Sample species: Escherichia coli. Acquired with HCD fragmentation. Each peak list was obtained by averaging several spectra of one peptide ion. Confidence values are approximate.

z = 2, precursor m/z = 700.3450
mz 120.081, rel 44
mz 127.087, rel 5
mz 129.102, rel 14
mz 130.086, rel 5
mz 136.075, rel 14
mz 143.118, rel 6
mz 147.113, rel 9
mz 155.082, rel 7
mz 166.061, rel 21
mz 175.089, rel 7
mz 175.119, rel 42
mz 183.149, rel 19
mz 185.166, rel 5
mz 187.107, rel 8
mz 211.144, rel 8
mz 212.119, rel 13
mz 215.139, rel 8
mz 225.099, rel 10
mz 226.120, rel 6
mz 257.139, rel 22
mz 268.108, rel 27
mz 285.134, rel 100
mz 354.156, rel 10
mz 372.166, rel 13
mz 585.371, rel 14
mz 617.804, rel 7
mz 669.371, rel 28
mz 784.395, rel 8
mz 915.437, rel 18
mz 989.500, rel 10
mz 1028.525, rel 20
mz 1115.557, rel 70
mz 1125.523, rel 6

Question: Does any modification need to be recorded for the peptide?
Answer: No, there is none to report.

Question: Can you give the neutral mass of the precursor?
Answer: From (m/z − 1.00728) × 2 we get 1398.675 Da.

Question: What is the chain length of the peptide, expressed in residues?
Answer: Residue count: 11.

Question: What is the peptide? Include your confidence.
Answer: FHSIMDIYAFR
Match confidence: high
Runners-up: none found

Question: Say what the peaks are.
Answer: 120.08 Imm-F, 136.08 Imm-Y, 175.12 y1, 225.10 int HS, 257.14 a2, 285.13 b2, 354.16 b3-H2O, 372.17 b3, 617.80 y10-H2O^2, 669.37 y5, 784.40 y6, 915.44 y7, 1028.53 y8, 1115.56 y9

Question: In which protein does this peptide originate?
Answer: Bifunctional (p)ppGpp synthase/hydrolase SpoT (spoT, P0AG24), residues 254 to 264.

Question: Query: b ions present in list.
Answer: b2 and b3.

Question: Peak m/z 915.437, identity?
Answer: What appears at m/z 915.437 is y7, namely the last 7 residues (MDIYAFR), charge 1+.

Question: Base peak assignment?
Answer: The peak at m/z 285.134 comes from b2, that is, the first 2 residues (FH), charge 1+.